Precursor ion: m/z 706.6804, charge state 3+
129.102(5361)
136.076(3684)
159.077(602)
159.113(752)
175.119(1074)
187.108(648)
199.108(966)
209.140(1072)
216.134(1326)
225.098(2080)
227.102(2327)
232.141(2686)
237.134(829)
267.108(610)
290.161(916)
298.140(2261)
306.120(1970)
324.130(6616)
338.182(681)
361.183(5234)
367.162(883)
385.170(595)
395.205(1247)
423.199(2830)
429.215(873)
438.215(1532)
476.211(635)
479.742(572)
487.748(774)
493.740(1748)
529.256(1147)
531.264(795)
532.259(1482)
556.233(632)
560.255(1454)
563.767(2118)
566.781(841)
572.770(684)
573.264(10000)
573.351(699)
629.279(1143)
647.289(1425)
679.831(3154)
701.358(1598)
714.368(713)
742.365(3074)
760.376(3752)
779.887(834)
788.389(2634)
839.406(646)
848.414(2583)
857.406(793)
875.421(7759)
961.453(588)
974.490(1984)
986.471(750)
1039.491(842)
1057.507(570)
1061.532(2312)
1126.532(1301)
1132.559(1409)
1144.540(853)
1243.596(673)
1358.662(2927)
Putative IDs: {"GEHVHSLPEASVSSKPDEGR": "99%"}
Modifications: none; Monoisotopic mass: 2117.0138 Da; Mass error: +2.6 ppm; Matched intensity: 88%; Bonds covered: 17 of 19; Protein: OTU domain-containing protein 4 (OTUD4, Q01804); Location: 917-936; Measured neutral mass: 2117.019 Da; Residues the ladder does not order: G1-H3
Peak identities:
129.102(5361) "n/a"
136.076(3684) "n/a"
159.077(602) "a2"
159.113(752) "int SV-CO"
175.119(1074) "y1"
187.108(648) "int SV"
199.108(966) "int PE-CO"
209.140(1072) "int HV-CO"
216.134(1326) "int SK"
225.098(2080) "int HS"
227.102(2327) "int PE"
232.141(2686) "y2"
237.134(829) "int HV"
267.108(610) "int EH"
290.161(916) "n/a"
298.140(2261) "int PEA"
306.120(1970) "b3-H2O"
324.130(6616) "b3"
338.182(681) "int HSL"
361.183(5234) "y3"
367.162(883) "n/a"
385.170(595) "int PEAS"
395.205(1247) "a4"
423.199(2830) "b4"
429.215(873) "b8^2"
438.215(1532) "y8^2"
476.211(635) "y4"
479.742(572) "n/a"
487.748(774) "y9^2"
493.740(1748) "b9^2"
529.256(1147) "b10^2"
531.264(795) "y10^2"
532.259(1482) "a5"
556.233(632) "y5-NH3"
560.255(1454) "b5"
563.767(2118) "b11-H2O^2"
566.781(841) "y11^2"
572.770(684) "b11^2"
573.264(10000) "y5"
573.351(699) "n/a"
629.279(1143) "b6-H2O"
647.289(1425) "b6"
679.831(3154) "y13^2"
701.358(1598) "y6"
714.368(713) "n/a"
742.365(3074) "b7-H2O"
760.376(3752) "b7"
779.887(834) "y15^2"
788.389(2634) "y7"
839.406(646) "n/a"
848.414(2583) "y16^2"
857.406(793) "y8-H2O"
875.421(7759) "y8"
961.453(588) "n/a"
974.490(1984) "y9"
986.471(750) "b9"
1039.491(842) "b10-H2O"
1057.507(570) "b10"
1061.532(2312) "y10"
1126.532(1301) "b11-H2O"
1132.559(1409) "y11"
1144.540(853) "b11"
1243.596(673) "b12"
1358.662(2927) "y13"

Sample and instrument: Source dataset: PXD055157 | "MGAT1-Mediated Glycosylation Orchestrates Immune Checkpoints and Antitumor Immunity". Derived from Homo sapiens. Experimental condition: strain: MDA-MB-468; material: cell lysate; extract: anti-Flag immunopurification, on-bead digest. For digestion, trypsin was used. Spectra were recorded on Q Exactive Plus using HCD fragmentation.